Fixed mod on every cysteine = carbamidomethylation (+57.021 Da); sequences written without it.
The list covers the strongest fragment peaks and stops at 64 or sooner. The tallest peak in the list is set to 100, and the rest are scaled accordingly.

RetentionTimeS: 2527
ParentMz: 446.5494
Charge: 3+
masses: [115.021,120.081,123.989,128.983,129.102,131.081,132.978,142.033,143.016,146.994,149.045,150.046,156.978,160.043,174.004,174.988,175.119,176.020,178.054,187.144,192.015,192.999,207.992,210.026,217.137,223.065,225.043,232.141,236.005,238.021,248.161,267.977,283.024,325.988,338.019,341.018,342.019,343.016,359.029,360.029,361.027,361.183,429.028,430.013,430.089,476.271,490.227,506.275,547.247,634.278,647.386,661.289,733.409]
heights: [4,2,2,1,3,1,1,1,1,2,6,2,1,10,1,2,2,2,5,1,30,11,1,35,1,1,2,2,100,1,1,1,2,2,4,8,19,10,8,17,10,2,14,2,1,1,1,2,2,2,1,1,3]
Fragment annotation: 175.119 -> y1; 232.141 -> y2; 361.183 -> y3; 490.227 -> y4; 547.247 -> y5; 634.278 -> y6; 120.081 -> immonium F
Suggested sequence: GKLEFESGEEGR
Confidence in the match: 90%
Chemical formula: C56H88N16O22 | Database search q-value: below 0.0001 | Protein's organism: Mycobacterium tuberculosis | Residues whose order the peaks leave open: G1-E6

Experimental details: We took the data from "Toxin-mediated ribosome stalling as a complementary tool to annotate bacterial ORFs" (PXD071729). Sample from Mycobacterium tuberculosis H37Rv. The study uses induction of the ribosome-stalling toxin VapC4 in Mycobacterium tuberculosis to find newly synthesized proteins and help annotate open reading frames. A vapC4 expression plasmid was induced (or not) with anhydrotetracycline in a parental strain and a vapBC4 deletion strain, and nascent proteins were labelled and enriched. Proteolysis was carried out with trypsin. The instrument in this experiment was Orbitrap Eclipse.